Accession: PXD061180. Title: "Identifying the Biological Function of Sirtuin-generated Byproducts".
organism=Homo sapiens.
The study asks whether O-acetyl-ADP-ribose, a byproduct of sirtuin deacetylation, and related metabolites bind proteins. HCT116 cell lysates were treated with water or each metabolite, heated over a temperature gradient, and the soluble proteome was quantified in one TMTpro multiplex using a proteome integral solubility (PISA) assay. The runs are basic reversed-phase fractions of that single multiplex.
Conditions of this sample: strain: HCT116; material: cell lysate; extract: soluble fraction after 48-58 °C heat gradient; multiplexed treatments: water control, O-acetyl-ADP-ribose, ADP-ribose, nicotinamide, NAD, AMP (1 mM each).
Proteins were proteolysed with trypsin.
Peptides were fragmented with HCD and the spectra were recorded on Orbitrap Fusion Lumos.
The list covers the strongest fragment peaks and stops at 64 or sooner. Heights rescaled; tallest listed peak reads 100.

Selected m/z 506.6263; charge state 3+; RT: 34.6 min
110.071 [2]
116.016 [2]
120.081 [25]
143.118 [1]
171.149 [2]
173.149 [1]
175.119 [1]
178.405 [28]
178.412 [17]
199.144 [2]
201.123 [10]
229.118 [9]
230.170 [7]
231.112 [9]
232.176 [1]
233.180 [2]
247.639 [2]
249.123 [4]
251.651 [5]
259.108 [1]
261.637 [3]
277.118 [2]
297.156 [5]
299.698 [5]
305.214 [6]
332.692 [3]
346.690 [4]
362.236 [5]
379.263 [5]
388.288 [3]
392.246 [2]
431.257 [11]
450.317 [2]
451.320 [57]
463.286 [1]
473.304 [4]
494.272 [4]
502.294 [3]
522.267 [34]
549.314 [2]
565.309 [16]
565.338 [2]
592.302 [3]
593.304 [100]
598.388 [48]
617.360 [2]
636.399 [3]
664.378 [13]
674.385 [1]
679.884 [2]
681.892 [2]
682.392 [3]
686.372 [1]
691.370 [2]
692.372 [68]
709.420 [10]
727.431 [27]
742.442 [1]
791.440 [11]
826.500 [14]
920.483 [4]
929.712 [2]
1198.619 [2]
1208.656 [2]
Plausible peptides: {"[+304.2071]-GC[+57.0215]AVVEFK[+304.2071]": "99%"}
Modified residues: a TMTpro tag on the N-terminus, carbamidomethylation on C2 and a TMTpro tag on K8 | Chemical formula: C56[13C]14H114N12[15N]4O18S | Precursor error: +0.1 ppm | Share of listed intensity explained: 75% | Cleavages seen: 7 of 7 | Source protein: Heterogeneous nuclear ribonucleoprotein M (HNRNPM, P52272) | Species: Homo sapiens
What each peak is: immonium F (120.081) | VV-28 internal (171.149) | VV internal (199.144) | VE-28 internal (201.123) | VE internal (229.118) | EF-28 internal (249.123) | EF-18 internal (259.108) | EF internal (277.118) | y_2(2+) (299.698) | tag ion (305.214) | b_1 (362.236) | y_1 (451.320) | y_5(2+) (463.286) | a_2 (494.272) | b_2 (522.267) | a_3 (565.309) | b_3 (593.304) | y_2 (598.388) | a_4 (664.378) | b_4 (692.372) | y_3-18 (709.420) | y_3 (727.431) | b_5 (791.440) | y_4 (826.500) | b_6 (920.483)